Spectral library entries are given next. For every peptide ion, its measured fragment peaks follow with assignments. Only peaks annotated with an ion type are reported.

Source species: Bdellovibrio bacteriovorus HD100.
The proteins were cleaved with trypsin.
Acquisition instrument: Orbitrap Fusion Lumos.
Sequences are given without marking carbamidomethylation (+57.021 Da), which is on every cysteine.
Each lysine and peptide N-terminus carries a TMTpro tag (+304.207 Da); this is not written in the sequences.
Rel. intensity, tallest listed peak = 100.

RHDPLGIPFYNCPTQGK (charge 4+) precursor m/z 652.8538
-----
• 547.3248 100 b7(2+)
• 508.3412 96 y2
• 669.3853 87 b9(2+)
• 357.2041 49 b3(2+)
• 807.9381 38 b11(2+)
• 490.7829 37 b6(2+)
• 636.3999 33 y3
• 713.3997 33 b3
• 750.9164 29 b10(2+)
• 451.3195 28 y1
• 595.8508 26 b8(2+)
• 834.5014 24 y5
• 619.3733 23 y3-17
• 136.0755 23 Imm-Y
• 1093.6439 22 b7
• 1065.6482 20 a7
• 737.4429 20 y4
• 417.7531 14 y5(2+)
• 245.1278 14 internal-PF
• 522.2335 13 internal-PFYN
• 980.5565 10 b6
• 217.1330 10 internal-PF-28
• 278.1134 8 internal-YN
• 305.2145 7 whole tag
• 268.1657 7 internal-PLG
• 408.1899 7 internal-PFY
• 309.1555 6 internal-PTQ-18
• 482.2718 5 b6-17(2+)
• 887.9546 5 b12(2+)
• 409.2414 5 y5-17(2+)
• 327.1657 4 internal-PTQ
• 359.1380 4 internal-CPT
• 275.0804 4 internal-NC
• 462.2720 4 b5(2+)
• 360.7168 4 y4-17(2+)
• 258.0901 3 internal-CP
• 923.5421 2 b5
• 1076.6156 2 b7-17
• 978.4988 2 b14-17(2+)
-----
Probability correct: 99%